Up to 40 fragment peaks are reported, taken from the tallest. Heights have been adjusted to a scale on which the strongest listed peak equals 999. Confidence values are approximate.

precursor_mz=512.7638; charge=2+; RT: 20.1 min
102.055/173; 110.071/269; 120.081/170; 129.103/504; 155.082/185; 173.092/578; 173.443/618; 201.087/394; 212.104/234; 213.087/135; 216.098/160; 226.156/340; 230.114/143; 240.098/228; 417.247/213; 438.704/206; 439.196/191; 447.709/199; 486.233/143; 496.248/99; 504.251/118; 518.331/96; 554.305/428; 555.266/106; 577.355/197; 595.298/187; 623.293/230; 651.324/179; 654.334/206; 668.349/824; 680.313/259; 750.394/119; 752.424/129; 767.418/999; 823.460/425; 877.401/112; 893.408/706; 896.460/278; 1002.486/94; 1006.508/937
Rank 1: QEVNHREI
Estimated probability: 0.99
Formula: C42H69N15O15; Theoretical neutral mass: 1023.5098 Da; Error: +3.2 ppm; Backbone bonds with an ion: 5 of 7; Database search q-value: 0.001; Taxon: Homo sapiens; Stretches of unproven order: R6-I8
Marked peaks: 417.25 (y3); 554.31 (y4); 668.35 (y5); 767.42 (y6); 896.46 (y7); 651.32 (y5-NH3); 750.39 (y6-NH3); 240.10 (b2-H2O); 438.70 (b7-NH3 2+); 230.11 (a2); 504.25 (parent-NH3 2+); 102.06 (immonium E); 110.07 (immonium H)

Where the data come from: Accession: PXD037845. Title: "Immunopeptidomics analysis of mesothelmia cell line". The sample material stems from Homo sapiens. The peptides were measured without protease digestion. Instrument: Orbitrap Fusion.